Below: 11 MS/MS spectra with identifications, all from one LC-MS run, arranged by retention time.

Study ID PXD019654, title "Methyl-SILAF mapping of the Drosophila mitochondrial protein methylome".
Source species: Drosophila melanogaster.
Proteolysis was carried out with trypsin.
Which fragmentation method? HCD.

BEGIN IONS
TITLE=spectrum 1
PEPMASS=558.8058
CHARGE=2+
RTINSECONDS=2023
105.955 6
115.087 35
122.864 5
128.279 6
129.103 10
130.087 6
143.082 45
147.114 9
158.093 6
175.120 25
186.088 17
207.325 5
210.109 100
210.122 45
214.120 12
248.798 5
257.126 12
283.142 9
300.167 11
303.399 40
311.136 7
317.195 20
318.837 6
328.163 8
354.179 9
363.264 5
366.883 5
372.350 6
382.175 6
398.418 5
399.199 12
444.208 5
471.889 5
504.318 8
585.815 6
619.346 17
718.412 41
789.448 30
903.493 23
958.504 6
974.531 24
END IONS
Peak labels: 147.114 = y1 | 504.318 = y4 | 619.346 = y5 | 718.412 = y6 | 789.448 = y7 | 903.493 = y8 | 974.531 = y9 | 143.082 = b2 | 214.120 = b3 | 328.163 = b4 | 399.199 = b5 | 129.103 = y1-H2O | 130.087 = y1-NH3 | 311.136 = b4-NH3 | 382.175 = b5-NH3 | 115.087 = a2 | 300.167 = a4 | 158.093 = AN-CO internal | 186.088 = AN internal | 257.126 = AAN internal | 444.208 = VDQT internal
Assignment: AAANAVDQTKK 0.99
Modified residues: none

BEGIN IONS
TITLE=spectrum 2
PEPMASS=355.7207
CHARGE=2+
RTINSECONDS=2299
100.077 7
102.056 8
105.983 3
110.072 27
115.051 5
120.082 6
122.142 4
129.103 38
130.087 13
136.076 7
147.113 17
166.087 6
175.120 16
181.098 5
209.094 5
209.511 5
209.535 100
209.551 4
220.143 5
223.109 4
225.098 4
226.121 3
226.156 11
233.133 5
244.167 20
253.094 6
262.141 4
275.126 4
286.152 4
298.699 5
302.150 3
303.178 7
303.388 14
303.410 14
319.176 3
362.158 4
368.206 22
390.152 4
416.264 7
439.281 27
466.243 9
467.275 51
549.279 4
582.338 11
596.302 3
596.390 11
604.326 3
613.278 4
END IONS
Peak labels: 147.113 = y1 | 244.167 = y2 | 596.390 = y5 | 298.699 = y5^2 | 115.051 = b2 | 368.206 = b4 | 467.275 = b5 | 129.103 = y1-H2O | 130.087 = y1-NH3 | 226.156 = y2-H2O | 439.281 = a5
Assignment: GGPRVPK 0.85 / something unlisted 0.15
Modified residues: none

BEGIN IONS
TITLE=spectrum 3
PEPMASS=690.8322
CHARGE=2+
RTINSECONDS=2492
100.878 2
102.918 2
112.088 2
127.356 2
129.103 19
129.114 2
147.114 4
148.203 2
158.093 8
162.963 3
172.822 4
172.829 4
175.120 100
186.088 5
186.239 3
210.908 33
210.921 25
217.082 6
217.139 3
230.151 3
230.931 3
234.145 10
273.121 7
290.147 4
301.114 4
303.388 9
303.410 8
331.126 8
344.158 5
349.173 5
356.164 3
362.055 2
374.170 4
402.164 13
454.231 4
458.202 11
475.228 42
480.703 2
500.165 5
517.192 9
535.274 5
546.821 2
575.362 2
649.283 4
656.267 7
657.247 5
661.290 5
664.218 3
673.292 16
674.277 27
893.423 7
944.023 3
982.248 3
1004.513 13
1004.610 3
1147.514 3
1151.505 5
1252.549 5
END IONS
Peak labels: 147.114 = y1 | 234.145 = y2 | 349.173 = y3 | 535.274 = y5 | 893.423 = y9 | 1151.505 = y11 | 1252.549 = y12 | 230.151 = b2 | 1147.514 = b11 | 129.103 = y1-H2O
Assignment: KTEESAAESVDSK 0.90
Modified residues: none

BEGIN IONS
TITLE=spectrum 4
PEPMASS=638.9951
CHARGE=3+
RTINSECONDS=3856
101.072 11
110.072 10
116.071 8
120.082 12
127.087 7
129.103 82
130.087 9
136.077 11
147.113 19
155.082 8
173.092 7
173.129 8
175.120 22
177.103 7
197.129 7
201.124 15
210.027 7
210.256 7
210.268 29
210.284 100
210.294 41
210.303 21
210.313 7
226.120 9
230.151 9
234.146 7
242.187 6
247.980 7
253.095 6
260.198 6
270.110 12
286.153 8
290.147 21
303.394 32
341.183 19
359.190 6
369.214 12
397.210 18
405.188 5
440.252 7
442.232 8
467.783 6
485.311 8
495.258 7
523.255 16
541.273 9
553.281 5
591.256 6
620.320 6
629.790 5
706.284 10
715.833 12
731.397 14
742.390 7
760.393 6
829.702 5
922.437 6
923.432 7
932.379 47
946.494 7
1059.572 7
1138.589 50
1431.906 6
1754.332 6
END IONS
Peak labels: 175.120 = y1 | 290.147 = y2 | 591.256 = y4 | 706.284 = y5 | 932.379 = y7 | 715.833 = y12^2 | 242.187 = b2 | 485.311 = b4 | 369.214 = b7-NH3^2
Assignment: KIKDPTATKPEDWDDR 0.90
Modified residues: none

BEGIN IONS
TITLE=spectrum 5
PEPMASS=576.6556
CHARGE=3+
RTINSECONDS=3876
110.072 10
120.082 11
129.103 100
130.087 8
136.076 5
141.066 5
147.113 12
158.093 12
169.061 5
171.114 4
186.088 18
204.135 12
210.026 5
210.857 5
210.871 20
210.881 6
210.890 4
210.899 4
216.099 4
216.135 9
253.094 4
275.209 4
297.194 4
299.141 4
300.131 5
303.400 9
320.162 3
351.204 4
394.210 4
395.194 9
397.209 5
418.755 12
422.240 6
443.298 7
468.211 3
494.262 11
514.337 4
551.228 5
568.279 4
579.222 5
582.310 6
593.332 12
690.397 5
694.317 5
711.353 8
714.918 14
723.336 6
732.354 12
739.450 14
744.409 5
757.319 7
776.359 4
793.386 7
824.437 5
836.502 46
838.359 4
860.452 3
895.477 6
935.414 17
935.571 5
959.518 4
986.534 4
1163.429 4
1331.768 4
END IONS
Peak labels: 147.113 = y1 | 275.209 = y2 | 443.298 = y4 | 514.337 = y5 | 739.450 = y7 | 836.502 = y8 | 418.755 = y8^2 | 935.571 = y9 | 1331.768 = y13 | 714.918 = y14^2 | 186.088 = b2 | 300.131 = b3 | 694.317 = b7 | 793.386 = b8 | 129.103 = y1-H2O | 130.087 = y1-NH3 | 169.061 = b2-NH3 | 776.359 = b8-NH3 | 158.093 = a2 | 297.194 = PAK internal | 394.210 = PPQA internal | 395.194 = PPAE internal | 397.209 = PAEV internal | 494.262 = PPAEV internal | 593.332 = PPAEVV internal
Assignment: NANPPAEVVPPQAPAKK 0.99
Modified residues: none
Likely interfering peptide: SKYYDHPDGEDAFGK, charge 3, m/z 576.92; its peaks: 204.135 = y2 | 216.135 = b2 | 351.204 = y3 | 422.240 = y4 | 723.336 = y7 | 838.359 = y8 | 935.414 = y9

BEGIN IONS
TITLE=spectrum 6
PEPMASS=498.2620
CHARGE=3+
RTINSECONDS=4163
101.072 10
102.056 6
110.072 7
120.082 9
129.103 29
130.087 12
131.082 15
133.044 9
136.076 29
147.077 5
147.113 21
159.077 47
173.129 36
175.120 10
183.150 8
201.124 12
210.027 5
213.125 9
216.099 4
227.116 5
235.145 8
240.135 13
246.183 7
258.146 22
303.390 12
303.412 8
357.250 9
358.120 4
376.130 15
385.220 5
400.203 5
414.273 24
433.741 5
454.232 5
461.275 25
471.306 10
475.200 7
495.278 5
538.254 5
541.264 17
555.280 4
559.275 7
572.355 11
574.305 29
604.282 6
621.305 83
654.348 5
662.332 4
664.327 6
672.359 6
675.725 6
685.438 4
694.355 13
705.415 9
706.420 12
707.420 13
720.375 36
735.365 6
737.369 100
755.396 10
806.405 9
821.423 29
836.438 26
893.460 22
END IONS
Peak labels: 147.113 = y1 | 246.183 = y2 | 461.275 = y4 | 621.305 = y5 | 720.375 = y6 | 821.423 = y7 | 258.146 = b2 | 559.275 = b5 | 672.359 = b6 | 129.103 = y1-H2O | 130.087 = y1-NH3 | 604.282 = y5-NH3 | 240.135 = b2-H2O | 454.232 = b4-H2O | 541.264 = b5-H2O | 654.348 = b6-H2O | 755.396 = b7-H2O | 102.056 = a1 | 358.120 = C(cam)SQ-H2O internal | 376.130 = C(cam)SQ internal | 475.200 = VC(cam)SQ internal | 101.072 = imm Q | 133.044 = imm C(cam)
Assignment: EKDVSITVC(cam)SQVK 0.99
Modified residues: carbamidomethylation on C9

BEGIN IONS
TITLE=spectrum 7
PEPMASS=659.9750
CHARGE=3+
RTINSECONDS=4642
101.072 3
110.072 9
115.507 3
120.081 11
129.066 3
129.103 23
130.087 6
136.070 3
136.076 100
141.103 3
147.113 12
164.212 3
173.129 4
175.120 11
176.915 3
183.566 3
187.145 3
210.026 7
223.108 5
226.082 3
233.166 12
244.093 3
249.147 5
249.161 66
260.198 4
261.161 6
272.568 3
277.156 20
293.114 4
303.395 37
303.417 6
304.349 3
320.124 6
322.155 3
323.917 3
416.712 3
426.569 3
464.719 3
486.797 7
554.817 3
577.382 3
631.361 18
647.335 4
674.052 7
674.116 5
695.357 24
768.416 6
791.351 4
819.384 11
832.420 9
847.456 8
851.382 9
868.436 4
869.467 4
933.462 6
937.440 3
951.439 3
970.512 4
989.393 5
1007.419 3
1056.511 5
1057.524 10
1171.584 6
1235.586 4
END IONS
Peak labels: 175.120 = y1 | 322.155 = y2 | 695.357 = y5 | 832.420 = y6 | 416.712 = y6^2 | 933.462 = y7 | 1235.586 = y10 | 851.382 = y14^2 | 277.156 = b2 | 631.361 = y5-CH4SO | 768.416 = y6-CH4SO | 869.467 = y7-CH4SO | 970.512 = y8-CH4SO | 1171.584 = y10-CH4SO | 819.384 = y14-CH4SO^2 | 249.161 = a2 | 226.082 = EN-H2O internal | 244.093 = EN internal | 293.114 = YE internal | 110.072 = imm H | 136.076 = imm Y
Assignment: YLSSYENSTTHPYIM(ox)R 0.90
Modified residues: oxidation on M15

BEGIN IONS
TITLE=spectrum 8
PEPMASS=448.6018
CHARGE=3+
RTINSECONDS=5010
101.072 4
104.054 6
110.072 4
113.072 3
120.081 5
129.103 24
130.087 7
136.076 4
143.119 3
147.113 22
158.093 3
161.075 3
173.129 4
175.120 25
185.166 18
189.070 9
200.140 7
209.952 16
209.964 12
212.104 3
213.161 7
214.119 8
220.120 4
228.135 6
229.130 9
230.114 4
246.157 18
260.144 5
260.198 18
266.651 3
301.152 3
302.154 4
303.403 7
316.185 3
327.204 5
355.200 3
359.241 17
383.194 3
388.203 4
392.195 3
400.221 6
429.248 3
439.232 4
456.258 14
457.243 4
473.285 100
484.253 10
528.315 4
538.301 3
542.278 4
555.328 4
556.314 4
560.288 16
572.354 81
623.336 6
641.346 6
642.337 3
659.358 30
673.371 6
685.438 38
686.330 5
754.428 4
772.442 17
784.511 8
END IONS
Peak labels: 175.120 = y1 | 246.157 = y2 | 359.241 = y3 | 473.285 = y4 | 572.354 = y5 | 685.438 = y6 | 784.511 = y7 | 260.144 = b2 | 388.203 = b3 | 560.288 = b5 | 659.358 = b6 | 772.442 = b7 | 158.093 = y1-NH3 | 229.130 = y2-NH3 | 456.258 = y4-NH3 | 555.328 = y5-NH3 | 542.278 = b5-H2O | 641.346 = b6-H2O | 642.337 = b6-NH3 | 754.428 = b7-H2O | 185.166 = VL-CO internal | 200.140 = NI-CO internal | 212.104 = QT-H2O internal | 213.161 = VL internal | 214.119 = VN internal | 228.135 = NI internal | 230.114 = QT internal | 301.152 = QTA internal | 327.204 = LVN internal | 400.221 = QTAV internal | 429.248 = KQTA internal | 101.072 = imm Q | 104.054 = imm M
Assignment: MKQTAVLVNIAR 0.98
Modified residues: none

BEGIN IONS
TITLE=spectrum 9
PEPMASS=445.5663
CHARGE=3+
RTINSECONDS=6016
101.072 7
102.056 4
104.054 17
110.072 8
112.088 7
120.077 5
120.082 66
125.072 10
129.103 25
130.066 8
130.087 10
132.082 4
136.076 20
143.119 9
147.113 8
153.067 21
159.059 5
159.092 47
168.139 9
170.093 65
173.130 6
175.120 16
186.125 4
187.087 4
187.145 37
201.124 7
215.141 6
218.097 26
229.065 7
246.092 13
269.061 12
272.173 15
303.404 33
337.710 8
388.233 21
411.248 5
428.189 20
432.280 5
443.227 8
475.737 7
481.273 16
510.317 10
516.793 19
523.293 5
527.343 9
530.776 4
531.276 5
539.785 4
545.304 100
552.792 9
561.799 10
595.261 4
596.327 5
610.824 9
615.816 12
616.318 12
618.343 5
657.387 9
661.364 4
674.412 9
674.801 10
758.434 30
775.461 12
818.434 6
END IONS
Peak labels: 175.120 = y1 | 272.173 = y2 | 527.343 = y4 | 674.412 = y5 | 337.710 = y5^2 | 775.461 = y6 | 388.233 = y6^2 | 481.273 = y7^2 | 516.793 = y8^2 | 545.304 = y9^2 | 610.824 = y10^2 | 246.092 = b2 | 411.248 = y3-NH3 | 510.317 = y4-NH3 | 657.387 = y5-NH3 | 758.434 = y6-NH3 | 229.065 = b2-NH3 | 218.097 = a2 | 104.054 = imm M | 112.088 = imm R-NH3 | 120.082 = imm F | 159.092 = imm W
Assignment: NMGAWTFVRPR 0.99
Modified residues: none

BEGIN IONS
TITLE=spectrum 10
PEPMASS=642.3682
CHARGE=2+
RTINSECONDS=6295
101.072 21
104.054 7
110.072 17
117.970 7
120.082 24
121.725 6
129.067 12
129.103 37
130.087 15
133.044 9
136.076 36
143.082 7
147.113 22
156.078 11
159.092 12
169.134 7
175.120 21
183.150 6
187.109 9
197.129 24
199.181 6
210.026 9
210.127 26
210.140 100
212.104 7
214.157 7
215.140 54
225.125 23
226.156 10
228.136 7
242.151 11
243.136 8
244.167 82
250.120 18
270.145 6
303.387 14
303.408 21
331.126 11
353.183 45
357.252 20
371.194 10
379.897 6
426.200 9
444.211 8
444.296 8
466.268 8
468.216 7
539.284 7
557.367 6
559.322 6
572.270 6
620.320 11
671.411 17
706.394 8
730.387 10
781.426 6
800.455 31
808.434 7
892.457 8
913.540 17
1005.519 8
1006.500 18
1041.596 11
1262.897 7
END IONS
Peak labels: 147.113 = y1 | 244.167 = y2 | 357.252 = y3 | 557.367 = y5 | 671.411 = y6 | 800.455 = y7 | 913.540 = y8 | 1041.596 = y9 | 243.136 = b2 | 371.194 = b3 | 129.103 = y1-H2O | 130.087 = y1-NH3 | 226.156 = y2-H2O | 225.125 = b2-H2O | 353.183 = b3-H2O | 466.268 = b4-H2O | 215.140 = a2 | 331.126 = ENS internal | 444.211 = LENS internal | 101.072 = imm Q
Assignment: EIQLENSILPK 0.99
Modified residues: none

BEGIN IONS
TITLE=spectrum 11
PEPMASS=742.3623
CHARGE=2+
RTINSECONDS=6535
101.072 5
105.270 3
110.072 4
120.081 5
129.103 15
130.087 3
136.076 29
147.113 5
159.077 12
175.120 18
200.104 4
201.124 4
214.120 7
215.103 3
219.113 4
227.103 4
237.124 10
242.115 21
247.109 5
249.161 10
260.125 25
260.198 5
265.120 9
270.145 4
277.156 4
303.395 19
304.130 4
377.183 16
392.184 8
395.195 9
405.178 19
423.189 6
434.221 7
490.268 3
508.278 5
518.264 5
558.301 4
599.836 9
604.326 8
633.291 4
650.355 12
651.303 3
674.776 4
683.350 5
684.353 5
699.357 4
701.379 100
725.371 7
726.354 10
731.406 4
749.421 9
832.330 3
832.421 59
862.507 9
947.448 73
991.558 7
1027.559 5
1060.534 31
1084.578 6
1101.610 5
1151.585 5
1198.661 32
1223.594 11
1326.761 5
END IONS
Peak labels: 147.113 = y1 | 260.198 = y2 | 650.355 = y5 | 749.421 = y6 | 862.507 = y7 | 991.558 = y8 | 1151.585 = y9 | 129.103 = y1-H2O | 130.087 = y1-NH3 | 731.406 = y6-H2O | 101.072 = imm Q | 120.081 = imm F
Assignment: GSSTC(cam)ELVFQDLK 0.90
Modified residues: carbamidomethylation on C5
Likely interfering peptide: TGTYIDMPGIC(cam)VR, charge 2, m/z 741.86; its peaks: 159.077 = b2 | 175.120 = y1 | 260.125 = b3 | 423.189 = b4 | 434.221 = y3 | 604.326 = y5 | 651.303 = b6 | 701.379 = y6 | 832.421 = y7 | 947.448 = y8 | 1060.534 = y9 | 1223.594 = y10